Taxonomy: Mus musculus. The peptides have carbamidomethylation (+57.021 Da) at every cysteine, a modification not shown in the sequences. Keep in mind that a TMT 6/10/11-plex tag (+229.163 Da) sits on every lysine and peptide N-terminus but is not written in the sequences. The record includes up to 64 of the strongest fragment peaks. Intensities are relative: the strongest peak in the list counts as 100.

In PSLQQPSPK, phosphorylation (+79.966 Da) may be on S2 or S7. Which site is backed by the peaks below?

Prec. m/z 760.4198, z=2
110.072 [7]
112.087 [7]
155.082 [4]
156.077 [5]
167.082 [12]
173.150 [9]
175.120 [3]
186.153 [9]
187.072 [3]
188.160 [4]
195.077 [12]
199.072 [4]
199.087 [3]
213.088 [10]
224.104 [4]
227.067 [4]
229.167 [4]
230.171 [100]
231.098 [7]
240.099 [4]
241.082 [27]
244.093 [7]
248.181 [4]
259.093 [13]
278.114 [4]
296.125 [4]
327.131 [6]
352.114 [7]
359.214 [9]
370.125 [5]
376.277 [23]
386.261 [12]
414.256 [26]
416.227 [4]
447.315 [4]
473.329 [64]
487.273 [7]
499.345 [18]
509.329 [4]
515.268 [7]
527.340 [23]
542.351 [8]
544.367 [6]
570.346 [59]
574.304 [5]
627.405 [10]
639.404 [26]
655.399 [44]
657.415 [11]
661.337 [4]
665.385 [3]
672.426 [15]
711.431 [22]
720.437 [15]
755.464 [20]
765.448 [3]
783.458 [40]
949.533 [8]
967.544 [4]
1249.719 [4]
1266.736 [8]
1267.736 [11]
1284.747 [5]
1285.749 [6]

The evidence from b(2) at 414.256, b(4) at 655.399 and b(5) at 783.458 fits S7 and not S2. The modification resides on S7; written in full, PSLQQPS(+79.97)PK.

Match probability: 99%
Matched peaks: cleaved tag = 230.17, y(2) = 473.33, b(4) = 655.40, b(5) = 783.46, y(4)-H3PO4 = 639.40, b(2) = 414.26, y(1) = 376.28, b(3) = 527.34, p-H3PO4++ = 711.43, a(5) = 755.46, a(3) = 499.35, a(2) = 386.26, a(4) = 627.41, b(7)-H3PO4 = 949.53, y(3)-H3PO4 = 542.35, b(3)-H2O = 509.33, b(5)-H2O = 765.45